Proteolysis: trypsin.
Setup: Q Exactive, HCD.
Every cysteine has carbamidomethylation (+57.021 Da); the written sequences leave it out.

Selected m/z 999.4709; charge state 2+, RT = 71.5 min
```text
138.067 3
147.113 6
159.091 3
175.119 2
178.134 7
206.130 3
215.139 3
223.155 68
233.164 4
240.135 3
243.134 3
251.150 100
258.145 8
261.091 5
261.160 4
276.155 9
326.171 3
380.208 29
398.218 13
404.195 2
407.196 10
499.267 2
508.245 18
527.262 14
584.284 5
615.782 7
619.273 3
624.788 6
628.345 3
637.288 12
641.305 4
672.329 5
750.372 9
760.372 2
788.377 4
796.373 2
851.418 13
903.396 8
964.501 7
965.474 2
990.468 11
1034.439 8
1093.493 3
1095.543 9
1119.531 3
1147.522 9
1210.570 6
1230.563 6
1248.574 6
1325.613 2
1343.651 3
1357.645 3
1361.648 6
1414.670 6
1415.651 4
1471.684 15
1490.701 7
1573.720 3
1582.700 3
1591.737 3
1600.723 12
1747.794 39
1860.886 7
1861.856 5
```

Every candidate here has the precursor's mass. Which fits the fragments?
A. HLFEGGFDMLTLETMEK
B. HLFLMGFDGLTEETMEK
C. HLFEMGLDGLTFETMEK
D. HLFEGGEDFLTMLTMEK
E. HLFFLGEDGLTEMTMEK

Answer: A (HLFEGGFDMLTLETMEK). Matches (b and y ions) = 31 for A, 14 for B, 16 for C, 18 for D and 12 for E.

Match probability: 99%
Assigned peaks: y1 at 147.11; internal LT at 215.14; a2 at 223.16; internal LF-CO at 233.16; internal LE at 243.13; b2 at 251.15; y2-H2O at 258.15; internal ME at 261.09; internal LF at 261.16; y2 at 276.16; b3-H2O at 380.21; b3 at 398.22; y3 at 407.20; a4 at 499.27; y4 at 508.25; b4 at 527.26; b5 at 584.28; b11-H2O++ at 615.78; y5-H2O at 619.27; b11++ at 624.79; y5 at 637.29; b6 at 641.31; b12-H2O++ at 672.33; y6 at 750.37; b7 at 788.38; b14++ at 796.37; y7 at 851.42; b8 at 903.40; y8 at 964.50; parent-H2O++ at 990.47; b9 at 1034.44; y9 at 1095.54; a10 at 1119.53; b10 at 1147.52; y10 at 1210.57; b11-H2O at 1230.56; b11 at 1248.57; b12-H2O at 1343.65; y11 at 1357.65; b12 at 1361.65; y12 at 1414.67; y13 at 1471.68; b13 at 1490.70; b14-H2O at 1573.72; y14-H2O at 1582.70; b14 at 1591.74; y14 at 1600.72; y15 at 1747.79; y16 at 1860.89